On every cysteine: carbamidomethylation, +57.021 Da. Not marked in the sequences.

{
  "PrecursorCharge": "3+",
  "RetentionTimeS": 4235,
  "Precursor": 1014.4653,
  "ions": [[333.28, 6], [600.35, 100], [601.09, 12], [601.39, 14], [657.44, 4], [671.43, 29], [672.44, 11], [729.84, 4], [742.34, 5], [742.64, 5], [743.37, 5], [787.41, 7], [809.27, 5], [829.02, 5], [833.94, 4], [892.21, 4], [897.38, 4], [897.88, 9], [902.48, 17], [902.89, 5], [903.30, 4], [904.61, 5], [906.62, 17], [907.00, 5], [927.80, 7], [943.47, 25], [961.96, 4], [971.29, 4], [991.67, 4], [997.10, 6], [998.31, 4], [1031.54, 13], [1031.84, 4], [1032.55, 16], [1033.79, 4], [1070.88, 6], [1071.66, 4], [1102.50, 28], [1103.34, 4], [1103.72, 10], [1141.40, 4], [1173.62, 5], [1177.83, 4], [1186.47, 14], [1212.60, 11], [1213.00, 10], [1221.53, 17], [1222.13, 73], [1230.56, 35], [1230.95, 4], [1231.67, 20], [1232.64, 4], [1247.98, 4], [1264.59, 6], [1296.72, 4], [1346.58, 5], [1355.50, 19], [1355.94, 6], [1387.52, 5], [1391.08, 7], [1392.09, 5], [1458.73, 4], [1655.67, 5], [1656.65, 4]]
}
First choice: TLPGADRPACADAAGCAGVGAAECAAPAVASR [90%]
Chemical formula: C122H201N41O44S3
Monoisotopic mass: 3040.3913 Da
Precursor mass error: -5.7 ppm
Bond coverage: 12 of 31
Source protein: Fe2OG dioxygenase domain-containing protein (AB1Y20_020652, A0AB34JU30)
Location: 75-106
Protein's organism: Prymnesium parvum
Observed mass: 3040.374 Da
Identified fragments: 600.35 = y6 | 1230.56 = y13 | 671.43 = y7 | 1102.50 = y11 | 943.47 = y30+++ | 1355.50 = b29++ | 902.48 = y9 | 1221.53 = b26++ | 906.62 = b19++ | 1186.47 = b25++ | 1031.54 = y10 | 672.44 = y7 iso1 | 1212.60 = y13-H2O or b26-H2O++ | 333.28 = y3 | 997.10 = b22-H2O++ | 742.34 = y8 | 1655.67 = b17 | 1173.62 = y12 | 1656.65 = b17 iso1 | 897.38 = b19-H2O++ | 729.84 = y16++ | 1103.34 = y11 iso1

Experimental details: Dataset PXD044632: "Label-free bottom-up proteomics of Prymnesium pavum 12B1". organism=Prymnesium parvum. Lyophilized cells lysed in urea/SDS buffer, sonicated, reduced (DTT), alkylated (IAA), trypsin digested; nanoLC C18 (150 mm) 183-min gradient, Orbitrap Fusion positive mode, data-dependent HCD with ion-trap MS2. The sample: strain: 12B1; material: lyophilized cell pellet; extract: tryptic peptides (urea/SDS lysate). Proteolytic enzyme: trypsin. The measurements used Orbitrap Fusion as the mass spectrometer and CID for fragmentation. Fragments were measured at unit resolution, so match them within 0.5 m/z.